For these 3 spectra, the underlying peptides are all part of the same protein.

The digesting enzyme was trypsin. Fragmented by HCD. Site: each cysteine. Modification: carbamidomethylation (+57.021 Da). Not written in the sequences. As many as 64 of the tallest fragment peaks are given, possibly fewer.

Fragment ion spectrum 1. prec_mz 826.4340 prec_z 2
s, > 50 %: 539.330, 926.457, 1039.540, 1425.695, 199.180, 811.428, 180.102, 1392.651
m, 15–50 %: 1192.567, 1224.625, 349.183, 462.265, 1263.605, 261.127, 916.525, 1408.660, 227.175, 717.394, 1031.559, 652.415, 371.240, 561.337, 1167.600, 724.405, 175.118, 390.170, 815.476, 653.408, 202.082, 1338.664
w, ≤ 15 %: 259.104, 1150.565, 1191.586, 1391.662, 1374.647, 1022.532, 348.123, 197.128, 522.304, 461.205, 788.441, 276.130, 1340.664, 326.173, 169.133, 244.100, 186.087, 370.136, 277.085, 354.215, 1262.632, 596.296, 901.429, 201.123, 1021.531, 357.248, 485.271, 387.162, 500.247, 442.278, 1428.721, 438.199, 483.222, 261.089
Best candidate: LISNGQLDSYVISSR
Conf.: 99%
Labelled peaks:
175.118,y1
186.087,internal GQ
199.180,a2
201.123,internal IS
202.082,internal SN
227.175,b2
259.104,internal SNG
349.183,y3
387.162,internal SNGQ
462.265,y4
485.271,b5
561.337,y5
724.405,y6
811.428,y7
926.457,y8
1021.531,y9-18
1039.540,y9
1150.565,y10-17
1167.600,y10
1224.625,y11
1338.664,y12
1408.660,y13-17
1425.695,y13

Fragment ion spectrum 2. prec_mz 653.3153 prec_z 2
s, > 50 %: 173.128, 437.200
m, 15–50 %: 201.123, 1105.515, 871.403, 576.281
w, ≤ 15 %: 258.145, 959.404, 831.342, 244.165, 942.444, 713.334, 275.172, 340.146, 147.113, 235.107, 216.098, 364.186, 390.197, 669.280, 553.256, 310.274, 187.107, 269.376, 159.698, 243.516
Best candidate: SIYAGTHWDQK
Conf.: 99%
Labelled peaks:
147.113,y1
173.128,a2
201.123,b2
235.107,internal YA
258.145,y2-17
275.172,y2
364.186,b3
390.197,y3
553.256,y9(2+)
576.281,y4
713.334,y5
871.403,y7
942.444,y8
1105.515,y9

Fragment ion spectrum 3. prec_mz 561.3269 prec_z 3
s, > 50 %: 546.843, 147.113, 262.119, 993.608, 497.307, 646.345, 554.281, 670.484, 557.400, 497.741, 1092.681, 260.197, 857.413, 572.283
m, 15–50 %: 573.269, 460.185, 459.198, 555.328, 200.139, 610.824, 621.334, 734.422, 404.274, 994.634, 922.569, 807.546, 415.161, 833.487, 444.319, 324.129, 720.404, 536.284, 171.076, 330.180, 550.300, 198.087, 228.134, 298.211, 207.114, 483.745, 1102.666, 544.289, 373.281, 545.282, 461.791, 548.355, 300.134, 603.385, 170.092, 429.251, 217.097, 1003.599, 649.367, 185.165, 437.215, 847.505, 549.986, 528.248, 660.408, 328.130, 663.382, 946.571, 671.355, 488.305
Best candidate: QSFNIVADHLLALLK
Conf.: 99%
Labelled peaks:
147.113,y1
198.087,b2-18
200.139,internal NI-28
228.134,internal NI
260.197,y2
262.119,internal FN
298.211,internal LLA
324.129,internal ADH
373.281,y3
404.274,y7(2+)
437.215,internal ADHL
444.319,y4
459.198,b4-18
460.185,b4-17
461.791,y8(2+)
488.305,y9-18(2+)
497.307,y9(2+)
497.741,b9-18(2+)
546.843,y10(2+)
554.281,b10-18(2+)
555.328,precursor-18(3+)
557.400,y5
572.283,b5-18
573.269,b5-17
603.385,y11(2+)
610.824,b11-18(2+)
646.345,b12-18(2+)
660.408,y12(2+)
670.484,y6
671.355,b6-18
807.546,y7
857.413,b8-18
922.569,y8
993.608,y9
1092.681,y10

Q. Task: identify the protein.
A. Zn-dependent protease (B9G79_14955, A0A1Z3NDL9, Bdellovibrio bacteriovorus).

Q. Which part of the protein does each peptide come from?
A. QSFNIVADHLLALLK (15-29), SIYAGTHWDQK (191-201), LISNGQLDSYVISSR (303-317).

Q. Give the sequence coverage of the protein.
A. Coverage 9% (41/451 residues).